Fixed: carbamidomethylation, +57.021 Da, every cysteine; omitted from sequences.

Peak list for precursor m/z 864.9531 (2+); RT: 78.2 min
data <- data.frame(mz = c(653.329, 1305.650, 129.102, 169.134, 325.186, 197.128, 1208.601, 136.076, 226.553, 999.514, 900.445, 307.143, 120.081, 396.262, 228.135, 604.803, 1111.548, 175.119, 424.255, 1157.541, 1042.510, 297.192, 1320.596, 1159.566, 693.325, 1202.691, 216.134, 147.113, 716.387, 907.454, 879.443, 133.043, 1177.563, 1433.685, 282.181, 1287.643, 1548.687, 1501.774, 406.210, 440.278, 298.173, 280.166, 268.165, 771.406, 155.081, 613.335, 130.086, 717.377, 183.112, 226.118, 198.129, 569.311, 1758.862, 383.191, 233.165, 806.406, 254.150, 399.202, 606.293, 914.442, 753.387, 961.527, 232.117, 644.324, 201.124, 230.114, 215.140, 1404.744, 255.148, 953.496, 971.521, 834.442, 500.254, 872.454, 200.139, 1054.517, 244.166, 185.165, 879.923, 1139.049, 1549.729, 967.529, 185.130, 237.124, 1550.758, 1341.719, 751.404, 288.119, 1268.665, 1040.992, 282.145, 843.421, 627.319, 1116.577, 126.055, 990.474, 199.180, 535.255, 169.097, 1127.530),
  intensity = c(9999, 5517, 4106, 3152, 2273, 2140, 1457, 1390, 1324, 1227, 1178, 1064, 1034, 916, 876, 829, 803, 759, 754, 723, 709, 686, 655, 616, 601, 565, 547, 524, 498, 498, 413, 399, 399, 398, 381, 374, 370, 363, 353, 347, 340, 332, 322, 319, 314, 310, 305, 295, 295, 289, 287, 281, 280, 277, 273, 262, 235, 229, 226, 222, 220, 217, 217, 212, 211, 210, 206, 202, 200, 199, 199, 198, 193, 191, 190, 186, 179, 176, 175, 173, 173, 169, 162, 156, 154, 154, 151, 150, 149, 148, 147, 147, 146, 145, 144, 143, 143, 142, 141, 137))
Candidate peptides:
1. AGVPVPPGFTISAEVCK 99%
Elemental formula: C78H125N19O23S
Calculated mass: 1727.8916 Da
Precursor error: +0.0 ppm
Bond coverage: 14 of 16
Neutral mass: 1727.892 Da
Termini: one end was not made by the enzyme
Stretches of unproven order: A1-V3
Fragment annotation:
653.329 → y12++
1305.650 → y12
129.102 → y1-H2O
169.134 → int VP-CO
325.186 → b4
197.128 → int VP
1208.601 → y11
307.143 → y2
120.081 → imm F
396.262 → a5
228.135 → b3
604.803 → y11++
1111.548 → y10
424.255 → b5
297.192 → a4
693.325 → y6
147.113 → y1
907.454 → y8
133.043 → imm C(cam)
1287.643 → y12-H2O
1501.774 → y14
406.210 → y3
155.081 → int PG
613.335 → int PPGFTI
130.086 → y1-NH3
183.112 → int IS-H2O
806.406 → y7
254.150 → int GVP
399.202 → int PPGF
606.293 → y5
644.324 → y12-H2O++
201.124 → int IS
215.140 → int TI
200.139 → a3
1054.517 → y9
288.119 → int SAE
535.255 → y4

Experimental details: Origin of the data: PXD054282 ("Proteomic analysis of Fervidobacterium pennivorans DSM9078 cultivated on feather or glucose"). Sample origin: Fervidobacterium pennivorans DSM 9078. Experimental condition: strain: DSM 9078; genome: CP003260. Protease: trypsin. MS instrument: Orbitrap Exploris 480.